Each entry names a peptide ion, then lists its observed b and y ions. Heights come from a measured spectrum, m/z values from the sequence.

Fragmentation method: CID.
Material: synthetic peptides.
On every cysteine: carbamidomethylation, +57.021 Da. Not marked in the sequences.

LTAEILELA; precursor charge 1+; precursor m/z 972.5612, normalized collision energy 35
- 415.219|20 b4
- 528.303|80 b5
- 558.350|20 y5
- 641.387|150 b6
- 770.429|659 b7
- 883.513|999 b8

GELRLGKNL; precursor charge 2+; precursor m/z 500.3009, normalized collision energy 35
- 187.071|90 b2
- 228.632|140 b4++
- 246.145|170 y2
- 300.155|20 b3
- 350.727|80 y6++
- 374.240|40 y3
- 377.732|170 b7++
- 407.269|999 y7++
- 431.261|50 y4
- 434.754|809 b8++
- 456.257|180 b4
- 471.790|20 y8++
- 544.345|60 y5
- 569.341|170 b5
- 626.362|170 b6
- 700.446|80 y6
- 754.457|909 b7
- 813.531|70 y7
- 868.500|10 b8

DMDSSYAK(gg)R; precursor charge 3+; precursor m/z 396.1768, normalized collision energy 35
- 175.119|30 y1
- 244.651|30 y3++
- 247.075|100 b2
- 326.182|50 y4++
- 362.102|30 b3
- 369.698|60 y5++
- 413.214|90 y6++
- 417.257|50 y2
- 449.134|10 b4
- 470.728|999 y7++
- 488.294|80 y3
- 536.166|50 b5
- 651.357|20 y4
- 738.389|10 y5

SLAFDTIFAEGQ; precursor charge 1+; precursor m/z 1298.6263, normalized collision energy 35
- 404.178|11 y4
- 534.256|79 b5
- 551.246|170 y5
- 635.304|34 b6
- 664.330|45 y6
- 748.388|397 b7
- 765.378|68 y7
- 880.405|45 y8
- 895.456|556 b8
- 966.493|352 b9
- 1027.473|148 y9
- 1095.536|999 b10
- 1098.510|159 y10
- 1152.557|760 b11
- 1211.594|23 y11

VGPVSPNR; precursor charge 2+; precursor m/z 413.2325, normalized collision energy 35
- 254.150|20 b3
- 335.188|999 y6++
- 353.218|60 b4
- 363.698|120 y7++
- 386.215|70 y3
- 440.250|30 b5
- 473.247|160 y4
- 572.315|20 y5
- 669.368|30 y6
- 726.389|30 y7

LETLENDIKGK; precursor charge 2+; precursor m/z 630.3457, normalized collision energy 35
- 204.134|271 y2
- 243.134|296 b2
- 332.229|111 y3
- 344.182|234 b3
- 402.217|86 y7++
- 445.313|284 y4
- 457.266|74 b4
- 458.759|49 y8++
- 509.282|974 y9++
- 557.293|62 b10++
- 560.340|111 y5
- 573.804|999 y10++
- 586.308|382 b5
- 674.383|518 y6
- 803.426|888 y7
- 815.378|197 b7
- 916.510|333 y8
- 928.462|99 b8
- 1017.557|987 y9
- 1056.557|12 b9
- 1113.579|37 b10
- 1146.600|25 y10

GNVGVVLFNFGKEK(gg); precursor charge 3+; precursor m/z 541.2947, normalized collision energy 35
- 172.072|90 b2
- 271.140|100 b3
- 328.162|10 b4
- 361.695|20 y5++
- 418.717|20 y6++
- 427.230|40 b5
- 492.251|60 y7++
- 518.293|10 y3
- 526.298|10 b6
- 548.793|30 y8++
- 575.315|40 y4
- 598.327|440 y9++
- 639.382|10 b7
- 647.861|130 y10++
- 676.372|999 y11++
- 722.383|20 y5
- 725.906|300 y12++
- 836.426|20 y6
- 983.495|10 y7

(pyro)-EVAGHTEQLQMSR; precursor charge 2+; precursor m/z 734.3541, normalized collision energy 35
- 262.151|70 y2
- 282.145|10 b3
- 393.191|190 y3
- 476.225|320 b5
- 496.745|10 y8++
- 521.250|310 y4
- 565.275|260 y9++
- 577.273|250 b6
- 593.785|140 y10++
- 603.782|10 b11++
- 629.304|280 y11++
- 634.334|290 y5
- 678.838|30 y12++
- 706.315|190 b7
- 762.393|380 y6
- 834.374|200 b8
- 891.435|599 y7
- 947.458|180 b9
- 992.483|999 y8
- 1075.517|180 b10
- 1129.542|40 y9
- 1186.563|20 y10
- 1206.557|80 b11
- 1257.600|10 y11
- 1293.589|30 b12

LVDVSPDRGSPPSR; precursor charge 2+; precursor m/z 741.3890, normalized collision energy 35
- 328.187|50 b3
- 378.709|180 y7++
- 427.255|20 b4
- 456.257|110 y4
- 484.749|30 y9++
- 513.764|10 b10++
- 514.287|30 b5
- 528.265|40 y10++
- 543.289|20 y5
- 577.799|999 y11++
- 600.310|110 y6
- 610.817|10 b12++
- 635.313|50 y12++
- 684.847|30 y13++
- 726.367|140 b7
- 756.411|80 y7
- 882.468|40 b8
- 939.489|10 b9
- 968.491|10 y9
- 1026.521|100 b10
- 1307.659|30 b13

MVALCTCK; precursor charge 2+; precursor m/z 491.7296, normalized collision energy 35
- 231.116|250 b2
- 302.153|110 b3
- 307.143|10 y2
- 376.675|30 y6++
- 408.191|40 y3
- 415.237|50 b4
- 426.209|30 y7++
- 568.222|190 y4
- 575.268|20 b5
- 681.306|180 y5
- 752.343|999 y6
- 836.346|20 b7
- 851.411|70 y7

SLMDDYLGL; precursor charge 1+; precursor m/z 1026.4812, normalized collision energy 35
- 447.191|40 b4
- 465.271|30 y4
- 562.218|50 b5
- 580.298|20 y5
- 695.325|70 y6
- 725.281|290 b6
- 826.365|170 y7
- 838.365|999 b7
- 895.387|729 b8

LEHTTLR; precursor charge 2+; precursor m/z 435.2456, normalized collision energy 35
- 175.119|40 y1
- 243.134|60 b2
- 288.203|30 y2
- 314.182|999 y5++
- 378.704|70 y6++
- 380.193|100 b3
- 389.251|60 y3
- 481.241|20 b4
- 490.298|220 y4
- 627.357|240 y5
- 695.372|20 b6
- 756.400|20 y6